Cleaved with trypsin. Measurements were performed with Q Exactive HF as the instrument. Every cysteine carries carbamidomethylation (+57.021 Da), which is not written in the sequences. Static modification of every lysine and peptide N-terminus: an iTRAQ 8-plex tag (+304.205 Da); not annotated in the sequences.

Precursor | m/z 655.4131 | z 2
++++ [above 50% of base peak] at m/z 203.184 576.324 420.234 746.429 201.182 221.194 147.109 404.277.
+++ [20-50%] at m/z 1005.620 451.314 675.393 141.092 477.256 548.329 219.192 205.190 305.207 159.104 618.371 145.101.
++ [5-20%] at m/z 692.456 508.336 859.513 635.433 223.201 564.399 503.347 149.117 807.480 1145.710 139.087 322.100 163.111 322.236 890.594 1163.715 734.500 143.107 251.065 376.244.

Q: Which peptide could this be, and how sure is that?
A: DGVVALK - near certain, 99%

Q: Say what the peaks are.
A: 576.32 = b3, 420.23 = b1, 746.43 = b5, 451.31 = y1, 675.39 = b4, 477.26 = b2, 548.33 = a3, 305.21 = intact tag, 859.51 = b6, 635.43 = y3, 564.40 = y2, 890.59 = y6, 734.50 = y4